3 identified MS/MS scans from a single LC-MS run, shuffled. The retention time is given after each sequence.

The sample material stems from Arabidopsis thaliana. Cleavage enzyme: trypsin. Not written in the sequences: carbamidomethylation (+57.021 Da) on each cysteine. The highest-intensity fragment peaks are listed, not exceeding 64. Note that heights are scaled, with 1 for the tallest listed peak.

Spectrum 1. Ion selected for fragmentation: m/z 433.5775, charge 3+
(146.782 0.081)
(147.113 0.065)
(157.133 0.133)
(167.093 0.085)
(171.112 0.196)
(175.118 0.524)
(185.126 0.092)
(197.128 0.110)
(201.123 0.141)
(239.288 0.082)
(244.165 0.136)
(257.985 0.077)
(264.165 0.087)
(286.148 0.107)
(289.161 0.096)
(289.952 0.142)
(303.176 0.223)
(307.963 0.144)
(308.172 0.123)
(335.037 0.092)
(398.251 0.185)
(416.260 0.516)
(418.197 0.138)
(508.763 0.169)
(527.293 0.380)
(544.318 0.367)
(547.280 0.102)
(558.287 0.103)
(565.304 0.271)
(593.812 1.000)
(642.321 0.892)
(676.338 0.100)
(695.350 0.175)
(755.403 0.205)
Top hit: RQLEDLQIQR [very high]
Peak annotations:
* 175.118 = y1
* 286.148 = y2-NH3
* 303.176 = y2
* 398.251 = b3
* 416.260 = y3
* 527.293 = b4
* 544.318 = y4
* 642.321 = b5
* 755.403 = b6
RT (min): 52.1

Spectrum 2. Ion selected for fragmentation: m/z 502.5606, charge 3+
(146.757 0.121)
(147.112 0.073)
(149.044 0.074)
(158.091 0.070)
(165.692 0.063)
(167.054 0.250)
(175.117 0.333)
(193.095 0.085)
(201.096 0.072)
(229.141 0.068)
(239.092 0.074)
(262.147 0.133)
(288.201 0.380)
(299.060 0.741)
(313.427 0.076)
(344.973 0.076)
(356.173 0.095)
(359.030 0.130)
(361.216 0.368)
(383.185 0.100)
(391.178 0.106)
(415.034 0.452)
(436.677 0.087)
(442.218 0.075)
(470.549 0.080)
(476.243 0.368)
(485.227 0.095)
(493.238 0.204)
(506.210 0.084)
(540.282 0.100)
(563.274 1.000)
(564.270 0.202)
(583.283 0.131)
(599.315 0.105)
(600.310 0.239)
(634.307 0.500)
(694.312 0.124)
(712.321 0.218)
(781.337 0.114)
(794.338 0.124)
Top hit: ISHTGSECASDVSR [very high]
Peak annotations:
* 158.091 = y1-NH3
* 175.117 = y1
* 262.147 = y2
* 361.216 = y3
* 436.677 = b8(2+)
* 476.243 = y4
* 563.274 = y5
* 583.283 = b6
* 634.307 = y6
* 694.312 = b7-H2O
* 712.321 = b7
* 794.338 = y7
RT (min): 28.7

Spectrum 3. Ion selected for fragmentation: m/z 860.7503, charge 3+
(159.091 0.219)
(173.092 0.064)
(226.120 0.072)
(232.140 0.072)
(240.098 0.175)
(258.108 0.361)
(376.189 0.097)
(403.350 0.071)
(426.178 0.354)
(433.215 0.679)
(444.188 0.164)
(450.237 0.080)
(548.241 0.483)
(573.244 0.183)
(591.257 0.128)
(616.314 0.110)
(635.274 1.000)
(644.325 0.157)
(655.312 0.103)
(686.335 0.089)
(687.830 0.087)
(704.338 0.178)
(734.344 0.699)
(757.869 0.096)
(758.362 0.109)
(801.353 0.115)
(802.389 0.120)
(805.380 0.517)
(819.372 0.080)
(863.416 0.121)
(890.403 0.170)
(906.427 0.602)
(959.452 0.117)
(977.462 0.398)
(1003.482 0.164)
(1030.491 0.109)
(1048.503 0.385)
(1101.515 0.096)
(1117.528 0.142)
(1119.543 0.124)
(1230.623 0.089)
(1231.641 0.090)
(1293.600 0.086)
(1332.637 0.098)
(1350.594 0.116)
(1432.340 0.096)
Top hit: EQWFLDALNLGSSAAATAVSN[Deamidated]GGSGR [very high]
Peak annotations:
* 159.091 = Imm-W
* 173.092 = internal AT
* 232.140 = y2
* 240.098 = b2-H2O
* 258.108 = b2
* 376.189 = y4
* 426.178 = b3-H2O
* 433.215 = y5
* 444.188 = b3
* 548.241 = y6
* 573.244 = b4-H2O
* 591.257 = b4
* 635.274 = y7
* 686.335 = b5-H2O
* 704.338 = b5
* 734.344 = y8
* 801.353 = b6-H2O
* 805.380 = y9
* 819.372 = b6
* 890.403 = b7
* 906.427 = y10
* 959.452 = y11-H2O
* 977.462 = y11
* 1003.482 = b8
* 1030.491 = y12-H2O
* 1048.503 = y12
* 1101.515 = y13-H2O
* 1117.528 = b9
* 1119.543 = y13
* 1230.623 = b10
* 1293.600 = y15
RT (min): 127.3